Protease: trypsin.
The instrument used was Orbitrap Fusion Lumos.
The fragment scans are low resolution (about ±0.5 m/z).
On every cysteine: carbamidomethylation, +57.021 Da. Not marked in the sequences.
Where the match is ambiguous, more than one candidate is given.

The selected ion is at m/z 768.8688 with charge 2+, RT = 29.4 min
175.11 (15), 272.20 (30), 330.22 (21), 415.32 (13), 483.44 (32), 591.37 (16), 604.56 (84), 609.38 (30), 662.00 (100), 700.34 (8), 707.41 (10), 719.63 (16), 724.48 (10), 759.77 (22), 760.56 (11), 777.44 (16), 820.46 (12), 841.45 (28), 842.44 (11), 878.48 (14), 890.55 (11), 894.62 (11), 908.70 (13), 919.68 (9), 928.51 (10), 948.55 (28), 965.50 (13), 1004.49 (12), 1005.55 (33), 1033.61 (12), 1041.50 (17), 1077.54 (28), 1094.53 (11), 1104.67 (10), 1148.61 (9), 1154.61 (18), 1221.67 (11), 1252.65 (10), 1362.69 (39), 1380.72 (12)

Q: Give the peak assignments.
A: 175.11 -> y1 +R | 609.38 -> y4 +YRD | 724.48 -> y5 +D | 908.70 -> y7 +AL | 965.50 -> y8 +G | 483.44 -> y8^2 | 1094.53 -> y9 +E | 604.56 -> y10^2 +I | 662.00 -> y11^2 +D | 719.63 -> y12^2 +D | 330.22 -> b3 +VDD | 700.34 -> b7 | 928.51 -> b9 +LD | 1362.69 -> b12 +YRD | 272.20 -> y2-18 | 591.37 -> y4-18 | 707.41 -> y5-17 | 820.46 -> y6-17 | 890.55 -> y7-18 | 948.55 -> y8-17 | 1077.54 -> y9-17 | 415.32 -> a4 | 759.77 -> p-18^2

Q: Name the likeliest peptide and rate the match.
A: VDDIEGALDYRDR
Estimated probability: 99%